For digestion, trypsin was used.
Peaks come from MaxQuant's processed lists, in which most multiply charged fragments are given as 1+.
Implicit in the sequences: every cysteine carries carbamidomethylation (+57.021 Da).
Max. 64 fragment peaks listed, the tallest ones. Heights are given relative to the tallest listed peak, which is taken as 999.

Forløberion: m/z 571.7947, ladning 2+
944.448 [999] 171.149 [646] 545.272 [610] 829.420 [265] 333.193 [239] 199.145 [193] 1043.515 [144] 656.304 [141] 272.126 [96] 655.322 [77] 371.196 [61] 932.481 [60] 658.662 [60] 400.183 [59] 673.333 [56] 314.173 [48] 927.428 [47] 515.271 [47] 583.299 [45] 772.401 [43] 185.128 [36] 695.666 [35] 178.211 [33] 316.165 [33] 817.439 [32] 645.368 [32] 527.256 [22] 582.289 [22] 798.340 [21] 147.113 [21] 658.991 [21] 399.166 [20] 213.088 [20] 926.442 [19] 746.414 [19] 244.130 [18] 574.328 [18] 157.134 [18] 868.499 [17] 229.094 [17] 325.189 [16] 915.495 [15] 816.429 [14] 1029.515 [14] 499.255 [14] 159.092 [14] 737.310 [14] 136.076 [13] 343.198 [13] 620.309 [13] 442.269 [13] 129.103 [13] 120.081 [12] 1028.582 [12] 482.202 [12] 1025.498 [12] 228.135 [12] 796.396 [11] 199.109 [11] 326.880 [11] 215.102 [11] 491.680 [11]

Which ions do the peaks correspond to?
147.113 y1 +K, 333.193 y2 +W, 545.272 y4 +PD, 673.333 y5 +Q, 772.401 y6 +V, 829.420 y7 +G, 944.448 y8 +D, 1043.515 y9 +V, 199.145 b2 +VV, 314.173 b3 +D, 371.196 b4 +G, 129.103 y1-H2O, 316.165 y2-NH3, 655.322 y5-H2O, 656.304 y5-NH3, 926.442 y8-H2O, 927.428 y8-NH3, 1025.498 y9-H2O, 171.149 a2, 343.198 a4, 213.088 int. PD, 215.102 int. VD, 228.135 int. VQ, 272.126 int. VDG, 325.189 int. VQP, 399.166 int. PDW, 400.183 int. DGVQ, 159.092 imm W

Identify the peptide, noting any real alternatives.
1. VVDGVQPDWK, firm, 99%

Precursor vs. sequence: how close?
Expected m/z 571.7957; deviation -1.7 ppm.